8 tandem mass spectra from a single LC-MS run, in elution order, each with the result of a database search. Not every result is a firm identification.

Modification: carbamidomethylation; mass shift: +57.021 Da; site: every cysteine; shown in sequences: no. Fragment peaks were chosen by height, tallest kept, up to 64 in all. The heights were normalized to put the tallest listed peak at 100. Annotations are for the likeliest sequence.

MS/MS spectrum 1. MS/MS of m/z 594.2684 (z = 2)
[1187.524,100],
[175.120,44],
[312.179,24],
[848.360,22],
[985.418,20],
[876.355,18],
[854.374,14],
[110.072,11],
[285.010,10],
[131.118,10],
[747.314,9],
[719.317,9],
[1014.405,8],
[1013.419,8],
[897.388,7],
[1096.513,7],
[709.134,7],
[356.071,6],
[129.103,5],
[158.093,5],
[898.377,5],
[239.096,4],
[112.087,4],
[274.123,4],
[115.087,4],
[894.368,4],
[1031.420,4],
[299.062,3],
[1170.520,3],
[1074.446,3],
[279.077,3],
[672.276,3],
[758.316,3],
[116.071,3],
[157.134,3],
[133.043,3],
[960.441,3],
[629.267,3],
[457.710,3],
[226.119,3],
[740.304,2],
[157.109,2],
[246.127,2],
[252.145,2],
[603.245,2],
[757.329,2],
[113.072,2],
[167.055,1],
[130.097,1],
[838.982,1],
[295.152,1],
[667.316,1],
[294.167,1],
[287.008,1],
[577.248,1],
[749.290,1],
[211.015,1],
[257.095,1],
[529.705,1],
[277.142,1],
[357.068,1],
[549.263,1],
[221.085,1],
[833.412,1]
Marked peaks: 175.120 y1 +R, 312.179 y2 +H, 457.710 y7²⁺, 1074.446 y8 +C, 274.123 b2 +IC, 747.314 b6, 876.355 b7 +E, 1013.419 b8 +H, 157.109 y1-H2O, 158.093 y1-NH3, 294.167 y2-H2O, 295.152 y2-NH3, 672.276 y5-NH3, 897.388 y7-NH3, 246.127 a2, 719.317 a6, 848.360 a7, 985.418 a8, 1187.524 precursor, 603.245 int. PQPE(+21.98)E, 740.304 int. PQPE(+21.98)EH, 110.072 imm(H), 112.087 imm(R-NH3), 133.043 imm(C(cam))
Proposed peptides:
1) ICPQPEEHR plus a sodium ion in place of a proton (+21.982 Da), site not determined, fairly high, 90%

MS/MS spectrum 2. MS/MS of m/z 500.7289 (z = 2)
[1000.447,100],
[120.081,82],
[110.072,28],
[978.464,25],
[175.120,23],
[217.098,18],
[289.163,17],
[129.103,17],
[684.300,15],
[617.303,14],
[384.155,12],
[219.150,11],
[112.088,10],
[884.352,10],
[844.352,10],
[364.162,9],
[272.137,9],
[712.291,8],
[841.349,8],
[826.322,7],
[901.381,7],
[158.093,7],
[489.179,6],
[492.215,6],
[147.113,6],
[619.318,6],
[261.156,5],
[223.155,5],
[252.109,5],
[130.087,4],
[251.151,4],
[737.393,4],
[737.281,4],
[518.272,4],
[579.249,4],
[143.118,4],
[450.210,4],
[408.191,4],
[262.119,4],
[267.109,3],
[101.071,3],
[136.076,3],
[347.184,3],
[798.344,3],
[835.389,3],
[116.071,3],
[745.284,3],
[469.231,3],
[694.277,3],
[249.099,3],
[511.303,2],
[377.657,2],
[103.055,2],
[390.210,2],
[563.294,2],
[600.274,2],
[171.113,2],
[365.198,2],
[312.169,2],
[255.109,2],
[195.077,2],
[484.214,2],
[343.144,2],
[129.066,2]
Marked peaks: 175.120 y1 +R, 289.163 y2 +N, 617.303 y5 +QAE, 377.657 y6²⁺ +D(+21.98), 901.381 y7 +F, 384.155 b3 +VFD(+21.98), 712.291 b6 +QAE, 158.093 y1-NH3, 272.137 y2-NH3, 600.274 y5-NH3, 737.281 y6-NH3, 884.352 y7-NH3, 694.277 b6-H2O, 219.150 a2, 684.300 a6, 492.215 precursor-NH3²⁺, 1000.447 precursor, 101.071 imm(Q), 112.088 imm(R-NH3), 120.081 imm(F)
Proposed peptides:
1) VFDQAENR plus a sodium ion in place of a proton (+21.982 Da), site not determined, fairly high, 90%

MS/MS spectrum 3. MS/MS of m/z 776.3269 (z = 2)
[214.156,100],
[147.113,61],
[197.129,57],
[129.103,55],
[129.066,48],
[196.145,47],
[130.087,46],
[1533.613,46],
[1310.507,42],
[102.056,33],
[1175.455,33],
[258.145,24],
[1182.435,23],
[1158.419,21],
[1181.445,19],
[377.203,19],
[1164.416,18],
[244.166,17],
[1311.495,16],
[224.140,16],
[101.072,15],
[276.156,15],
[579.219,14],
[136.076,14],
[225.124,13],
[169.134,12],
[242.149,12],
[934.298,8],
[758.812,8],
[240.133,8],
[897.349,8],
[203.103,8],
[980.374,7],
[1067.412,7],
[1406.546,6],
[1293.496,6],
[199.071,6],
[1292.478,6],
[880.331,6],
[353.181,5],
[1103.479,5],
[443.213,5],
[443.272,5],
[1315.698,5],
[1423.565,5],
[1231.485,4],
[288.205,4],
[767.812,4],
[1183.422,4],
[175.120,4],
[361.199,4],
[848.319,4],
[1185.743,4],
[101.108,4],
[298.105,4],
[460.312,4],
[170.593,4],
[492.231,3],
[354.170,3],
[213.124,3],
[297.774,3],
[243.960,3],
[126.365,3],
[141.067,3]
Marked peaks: 147.113 y1 +K, 276.156 y2 +E, 377.203 y3 +T, 492.231 y4 +D, 980.374 y8, 1067.412 y9 +S, 1181.445 y10 +N, 1310.507 y11 +E, 1423.565 y12 +I, 242.149 b2 +QI, 897.349 b8, 1175.455 b10 +YD, 129.103 y1-H2O, 130.087 y1-NH3, 258.145 y2-H2O, 1164.416 y10-NH3, 1292.478 y11-H2O, 1293.496 y11-NH3, 1406.546 y12-NH3, 224.140 b2-H2O, 225.124 b2-NH3, 353.181 b3-H2O, 354.170 b3-NH3, 880.331 b8-NH3, 1158.419 b10-NH3, 101.072 a1, 214.156 a2, 767.812 precursor-NH3²⁺, 101.108 imm(K), 102.056 imm(E), 136.076 imm(Y)
Proposed peptides:
1) QIENSSSEYDTEK with a sodium ion in place of a proton (+21.982 Da) (unlocalised), fairly high, 90%

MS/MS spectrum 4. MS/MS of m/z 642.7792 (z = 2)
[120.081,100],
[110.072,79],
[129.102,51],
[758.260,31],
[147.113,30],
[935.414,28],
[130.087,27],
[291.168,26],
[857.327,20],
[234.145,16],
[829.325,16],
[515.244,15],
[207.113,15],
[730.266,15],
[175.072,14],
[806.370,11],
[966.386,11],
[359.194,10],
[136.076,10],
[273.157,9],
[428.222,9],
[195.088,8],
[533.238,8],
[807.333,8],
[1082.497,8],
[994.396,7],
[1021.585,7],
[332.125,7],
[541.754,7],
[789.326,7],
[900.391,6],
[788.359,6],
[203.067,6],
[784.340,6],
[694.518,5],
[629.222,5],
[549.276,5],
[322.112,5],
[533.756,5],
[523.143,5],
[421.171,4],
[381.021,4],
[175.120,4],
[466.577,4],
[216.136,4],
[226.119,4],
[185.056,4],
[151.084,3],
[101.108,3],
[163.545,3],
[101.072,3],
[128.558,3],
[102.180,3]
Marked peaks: 147.113 y1 +K, 234.145 y2 +S, 291.168 y3 +G, 428.222 y4 +H, 806.370 y7 +QE(+21.98)V, 935.414 y8 +E, 1082.497 y9 +F, 541.754 y9²⁺, 203.067 b2 +DS, 758.260 b6, 857.327 b7 +V, 994.396 b8 +H, 129.102 y1-H2O, 130.087 y1-NH3, 216.136 y2-H2O, 273.157 y3-H2O, 788.359 y7-H2O, 533.238 y9-NH3²⁺, 185.056 b2-H2O, 332.125 b3-H2O, 175.072 a2, 730.266 a6, 195.088 int. HG, 101.072 imm(Q), 101.108 imm(K), 110.072 imm(H), 120.081 imm(F)
Proposed peptides:
1) DSFEQEVHGSK and a sodium ion in place of a proton (+21.982 Da), position not fixed by the fragments, fairly high, 90%

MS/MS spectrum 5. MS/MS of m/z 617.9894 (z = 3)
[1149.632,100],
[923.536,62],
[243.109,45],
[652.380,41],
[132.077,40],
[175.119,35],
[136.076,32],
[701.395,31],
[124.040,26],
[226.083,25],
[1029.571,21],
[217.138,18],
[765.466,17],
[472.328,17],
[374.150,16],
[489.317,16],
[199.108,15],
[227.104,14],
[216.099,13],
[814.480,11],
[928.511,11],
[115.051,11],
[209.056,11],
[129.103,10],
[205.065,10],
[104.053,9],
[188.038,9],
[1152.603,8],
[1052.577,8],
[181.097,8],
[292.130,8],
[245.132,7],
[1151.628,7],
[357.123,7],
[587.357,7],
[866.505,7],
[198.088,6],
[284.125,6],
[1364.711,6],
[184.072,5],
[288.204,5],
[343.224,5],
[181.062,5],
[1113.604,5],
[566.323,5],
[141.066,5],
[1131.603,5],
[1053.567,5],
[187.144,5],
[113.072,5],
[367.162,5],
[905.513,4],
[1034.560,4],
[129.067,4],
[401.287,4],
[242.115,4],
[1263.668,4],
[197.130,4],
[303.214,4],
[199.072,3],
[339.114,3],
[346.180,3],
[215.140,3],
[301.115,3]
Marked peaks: 175.119 y1 +R, 303.214 y2 +K, 489.317 y4 +SV, 652.380 y5 +Y, 765.466 y6 +I, 866.505 y7 +T, 923.536 y8 +G, 1052.577 y9 +E, 1149.632 y10 +P, 1263.668 y11 +N, 1364.711 y12 +T, 243.109 b2 +NQ, 374.150 b3 +M, 905.513 y8-H2O, 1034.560 y9-H2O, 1131.603 y10-H2O, 226.083 b2-NH3, 357.123 b3-NH3, 187.144 int. IT-CO, 197.130 int. IT-H2O, 198.088 int. TN-H2O, 199.108 int. PE-CO, 215.140 int. IT, 216.099 int. TN, 217.138 int. MI-CO, 227.104 int. PE, 245.132 int. MI, 284.125 int. PEG, 346.180 int. MIT, 104.053 imm(M), 136.076 imm(Y)
Proposed peptides:
1) NQMITNPEGTIYSVKR with an M+1 precursor, high, 99%
Mods: none | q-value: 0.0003

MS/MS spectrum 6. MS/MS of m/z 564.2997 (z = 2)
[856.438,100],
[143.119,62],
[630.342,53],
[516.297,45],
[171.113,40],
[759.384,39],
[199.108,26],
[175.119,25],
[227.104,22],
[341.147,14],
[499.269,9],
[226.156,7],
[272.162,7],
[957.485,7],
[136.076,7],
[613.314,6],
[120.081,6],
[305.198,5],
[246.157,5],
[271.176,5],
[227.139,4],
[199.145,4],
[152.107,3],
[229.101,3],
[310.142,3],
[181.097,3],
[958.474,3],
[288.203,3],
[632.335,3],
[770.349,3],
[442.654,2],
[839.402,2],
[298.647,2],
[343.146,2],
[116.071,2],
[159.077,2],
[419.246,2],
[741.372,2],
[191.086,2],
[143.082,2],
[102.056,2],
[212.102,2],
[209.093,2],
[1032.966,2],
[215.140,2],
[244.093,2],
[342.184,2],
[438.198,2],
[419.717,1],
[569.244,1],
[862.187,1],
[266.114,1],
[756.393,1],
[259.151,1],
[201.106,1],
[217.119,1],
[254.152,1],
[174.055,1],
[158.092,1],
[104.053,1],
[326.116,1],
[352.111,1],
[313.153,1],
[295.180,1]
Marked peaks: 175.119 y1 +R, 288.203 y2 +I, 419.246 y3 +M, 516.297 y4 +P, 630.342 y5 +N, 759.384 y6 +E, 856.438 y7 +P, 957.485 y8 +T, 171.113 b2 +GL, 272.162 b3 +T, 158.092 y1-NH3, 271.176 y2-NH3, 499.269 y4-NH3, 613.314 y5-NH3, 741.372 y6-H2O, 419.717 y7-H2O²⁺, 254.152 b3-H2O, 143.119 a2, 181.097 int. TP-H2O, 199.108 int. TP, 201.106 int. PM-CO, 209.093 int. PE-H2O, 212.102 int. NP, 215.140 int. LT, 227.104 int. PE, 229.101 int. PM, 244.093 int. EN, 341.147 int. PEN, 342.184 int. PMI, 343.146 int. NPM, 438.198 int. PENP, 569.244 int. PENPM, 102.056 imm(E), 104.053 imm(M)
Proposed peptides:
1) GLTPENPMIR, medium, 75%

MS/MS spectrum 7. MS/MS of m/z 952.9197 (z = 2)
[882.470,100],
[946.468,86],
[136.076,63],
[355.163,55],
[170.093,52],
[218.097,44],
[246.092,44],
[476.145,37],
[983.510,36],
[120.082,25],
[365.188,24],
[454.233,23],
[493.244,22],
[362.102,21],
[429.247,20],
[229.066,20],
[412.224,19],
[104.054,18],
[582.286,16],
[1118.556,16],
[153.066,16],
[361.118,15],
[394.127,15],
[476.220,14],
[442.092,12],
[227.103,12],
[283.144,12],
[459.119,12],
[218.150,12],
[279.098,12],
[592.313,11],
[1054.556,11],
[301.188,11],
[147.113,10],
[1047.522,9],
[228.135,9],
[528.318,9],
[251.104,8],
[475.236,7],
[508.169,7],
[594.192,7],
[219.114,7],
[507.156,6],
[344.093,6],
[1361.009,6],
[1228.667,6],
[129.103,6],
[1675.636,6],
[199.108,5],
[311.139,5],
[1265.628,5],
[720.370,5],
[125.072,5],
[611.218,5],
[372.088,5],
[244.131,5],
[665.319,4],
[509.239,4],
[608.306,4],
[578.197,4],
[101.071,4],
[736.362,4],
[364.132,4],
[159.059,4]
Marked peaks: 147.113 y1 +K, 218.150 y2 +A, 365.188 y3 +M(+15.99), 493.244 y4 +Q, 592.313 y5 +V, 720.370 y6 +Q, 946.468 y8 +PE, 1047.522 y9 +T, 1118.556 y10 +A, 1265.628 y11 +F, 246.092 b2 +NM, 361.118 b3 +D, 476.145 b4 +D, 129.103 y1-H2O, 301.188 y3-CH4SO, 429.247 y4-CH4SO, 475.236 y4-H2O, 476.220 y4-NH3, 528.318 y5-CH4SO, 882.470 y8-CH4SO, 1054.556 y10-CH4SO, 229.066 b2-NH3, 344.093 b3-NH3, 459.119 b4-NH3, 218.097 a2, 199.108 int. TP, 219.114 int. FA, 227.103 int. PE, 228.135 int. QV, 251.104 int. DY-CO, 279.098 int. DY, 283.144 int. YF-CO, 311.139 int. YF, 355.163 int. PEQ, 362.102 int. MDD, 394.127 int. DDY, 454.233 int. PEQV, 582.286 int. PEQVQ, 101.071 imm(Q), 104.054 imm(M), 120.082 imm(F), 136.076 imm(Y)
Proposed peptides:
1) NMDDYFATPEQVQM(+15.99)AK with an M+1 precursor, high, 99%
Mods: oxidation on M14 | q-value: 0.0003

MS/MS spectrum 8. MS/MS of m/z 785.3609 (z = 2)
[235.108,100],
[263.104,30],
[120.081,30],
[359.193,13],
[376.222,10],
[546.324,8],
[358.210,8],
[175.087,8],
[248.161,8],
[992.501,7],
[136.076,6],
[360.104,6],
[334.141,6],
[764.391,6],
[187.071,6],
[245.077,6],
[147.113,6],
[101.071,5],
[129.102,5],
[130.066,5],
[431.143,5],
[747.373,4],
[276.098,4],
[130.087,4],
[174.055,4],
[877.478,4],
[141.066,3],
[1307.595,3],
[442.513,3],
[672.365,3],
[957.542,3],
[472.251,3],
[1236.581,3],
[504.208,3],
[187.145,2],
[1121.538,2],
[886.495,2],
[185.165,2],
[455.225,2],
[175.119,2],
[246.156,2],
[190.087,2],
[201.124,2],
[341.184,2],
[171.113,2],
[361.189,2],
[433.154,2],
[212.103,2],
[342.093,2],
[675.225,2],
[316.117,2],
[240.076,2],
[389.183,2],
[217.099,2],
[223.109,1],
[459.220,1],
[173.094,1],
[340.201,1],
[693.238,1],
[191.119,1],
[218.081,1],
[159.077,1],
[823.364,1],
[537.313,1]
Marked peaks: 147.113 y1 +K, 248.161 y2 +T, 376.222 y3 +Q, 546.324 y5 +GI, 764.391 y6 +W(+31.99), 877.478 y7 +I, 992.501 y8 +D, 1121.538 y9 +E, 1236.581 y10 +D, 1307.595 y11 +A, 263.104 b2 +DF, 334.141 b3 +A, 693.238 b6 +DED, 129.102 y1-H2O, 130.087 y1-NH3, 358.210 y3-H2O, 359.193 y3-NH3, 747.373 y6-NH3, 675.225 b6-H2O, 235.108 a2, 159.077 int. AD-CO, 171.113 int. GI, 187.071 int. AD, 245.077 int. DE, 276.098 int. W(+31.99)G, 316.117 int. ADE, 342.093 int. DED-H2O, 360.104 int. DED, 389.183 int. IW(+31.99)G, 431.143 int. ADED, 504.208 int. DIW(+31.99)G, 101.071 imm(Q), 120.081 imm(F)
Proposed peptides:
1) DFADEDIW(+31.99)GIQTK, fairly high, 90%
Mods: dioxidation on W8 | Precursor mass error: +5.0 ppm | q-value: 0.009

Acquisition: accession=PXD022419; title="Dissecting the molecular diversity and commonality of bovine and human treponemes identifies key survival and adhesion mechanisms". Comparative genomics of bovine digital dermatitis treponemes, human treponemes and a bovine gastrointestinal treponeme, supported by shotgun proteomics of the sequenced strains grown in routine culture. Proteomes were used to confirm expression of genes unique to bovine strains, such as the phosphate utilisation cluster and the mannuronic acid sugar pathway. Recorded for this sample: organism: Treponema sp. T19; material: cell pellet. The protein sample was treated with trypsin for digestion. The mass spectrometer was Q Exactive.